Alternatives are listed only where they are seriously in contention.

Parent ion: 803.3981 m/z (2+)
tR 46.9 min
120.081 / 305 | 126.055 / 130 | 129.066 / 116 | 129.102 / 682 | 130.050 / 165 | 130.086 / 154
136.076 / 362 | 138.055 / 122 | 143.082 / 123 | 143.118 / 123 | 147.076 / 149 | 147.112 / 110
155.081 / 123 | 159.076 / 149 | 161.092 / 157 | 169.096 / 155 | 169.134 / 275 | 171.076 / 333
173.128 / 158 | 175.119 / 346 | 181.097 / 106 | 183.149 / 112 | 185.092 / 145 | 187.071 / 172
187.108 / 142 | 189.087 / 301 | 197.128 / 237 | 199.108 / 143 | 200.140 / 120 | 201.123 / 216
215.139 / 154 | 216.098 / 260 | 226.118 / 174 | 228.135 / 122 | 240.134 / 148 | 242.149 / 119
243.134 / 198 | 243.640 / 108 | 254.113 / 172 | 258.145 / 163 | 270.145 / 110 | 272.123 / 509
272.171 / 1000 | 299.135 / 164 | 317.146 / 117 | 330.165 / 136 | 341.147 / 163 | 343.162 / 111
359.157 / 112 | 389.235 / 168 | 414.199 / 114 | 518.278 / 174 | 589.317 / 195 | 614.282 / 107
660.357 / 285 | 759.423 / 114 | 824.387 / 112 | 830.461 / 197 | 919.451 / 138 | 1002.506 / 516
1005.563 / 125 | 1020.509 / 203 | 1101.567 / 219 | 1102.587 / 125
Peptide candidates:
- STTSQVGDAVAAELEK (confidence 99%)
Share of listed intensity explained: 38% | Observed mass: 1604.782 Da
Peaks accounted for:
y1-H2O: 129.102
y10: 1002.506
b3-H2O: 272.123
b2-H2O: 171.076
b2: 189.087
y6: 660.357
y11: 1101.567
y8: 830.461
y5: 589.317
y4: 518.278
y3: 389.235
internal TSQ-H2O: 299.135
y2-H2O: 258.145
a2: 161.092
y1-NH3: 130.086
internal AVA: 242.149
internal TSQ: 317.146
y7: 759.423
b4-H2O: 359.157
internal VGDA: 343.162
y1: 147.112

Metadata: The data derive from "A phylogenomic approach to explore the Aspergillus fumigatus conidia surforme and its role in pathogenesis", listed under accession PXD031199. Sample details: material: conidial surface peptides (trypsin shaving); medium: potato dextrose agar. The digest was prepared with trypsin. Instrument used: Q Exactive HF.